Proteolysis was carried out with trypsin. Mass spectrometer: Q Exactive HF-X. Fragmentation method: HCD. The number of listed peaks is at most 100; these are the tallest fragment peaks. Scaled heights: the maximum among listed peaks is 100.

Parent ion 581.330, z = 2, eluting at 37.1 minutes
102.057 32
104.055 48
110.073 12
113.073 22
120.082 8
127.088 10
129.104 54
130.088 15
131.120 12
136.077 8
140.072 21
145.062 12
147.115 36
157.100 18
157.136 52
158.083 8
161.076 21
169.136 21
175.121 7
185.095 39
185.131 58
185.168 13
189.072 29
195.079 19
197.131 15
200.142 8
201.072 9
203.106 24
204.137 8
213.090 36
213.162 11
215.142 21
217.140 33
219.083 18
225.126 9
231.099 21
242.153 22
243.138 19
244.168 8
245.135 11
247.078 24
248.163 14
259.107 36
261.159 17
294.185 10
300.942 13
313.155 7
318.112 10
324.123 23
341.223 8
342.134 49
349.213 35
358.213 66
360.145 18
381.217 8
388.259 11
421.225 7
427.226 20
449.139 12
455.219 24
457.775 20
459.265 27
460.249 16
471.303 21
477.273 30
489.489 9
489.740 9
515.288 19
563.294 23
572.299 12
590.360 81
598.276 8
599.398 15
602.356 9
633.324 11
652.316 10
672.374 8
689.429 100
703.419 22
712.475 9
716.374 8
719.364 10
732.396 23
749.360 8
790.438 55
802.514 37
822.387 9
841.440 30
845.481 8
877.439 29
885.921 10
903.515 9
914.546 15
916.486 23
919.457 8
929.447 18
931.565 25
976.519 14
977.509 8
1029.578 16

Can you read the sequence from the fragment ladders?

The neutral mass of the precursor (m/z 581.330, 2+) is 1160.645 Da.

y series, read from the C-terminus, starting from water plus a proton (19.018):
y1 147.115: +128.097 = K
y2 248.163: +101.048 = T
y3 349.213: +101.050 = T
y4 477.273: +128.060 = Q
y5 590.360: +113.087 = L/I
y6 689.429: +99.069 = V
y7 802.514: +113.085 = L/I
y8 931.565: +129.051 = E
MH+ exceeds the last y ion by 230.09, corresponding to maybe E + T; order not shown

Reading from the N-terminal end, the b series starts at a proton (1.007):
b2 231.099: +230.092 = maybe E + T, or M + V; order not shown
b3 360.145: +129.046 = E
b5 572.299: +212.154 = maybe L/I + V; order not shown

Result: [230.092]ELVLQTTK, incomplete where a mass is shown. I and L are not distinguished.

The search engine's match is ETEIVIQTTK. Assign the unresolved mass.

230.092 Da is ET, whose residues add up to 230.090.
Peptide mass: 1160.629 Da (calculated).

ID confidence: 99%
Ions assigned: {"102.057": "a1", "129.104": "y1-H2O", "130.088": "y1-NH3", "147.115": "y1", "203.106": "a2", "213.090": "b2-H2O", "231.099": "b2", "248.163": "y2", "341.223": "internal-VIQ", "342.134": "b3-H2O", "349.213": "y3", "360.145": "b3", "455.219": "b4-H2O", "459.265": "y4-H2O", "460.249": "y4-NH3", "477.273": "y4", "572.299": "b5", "590.360": "y5", "689.429": "y6", "802.514": "y7", "931.565": "y8"}
Apparently also in the isolation window: MDSDLKLPGGK (2+), giving y2 204.137, b2 247.078, y3 261.159, y4 358.213, b4 449.139, y6 599.398, y9 914.546, y10 1029.578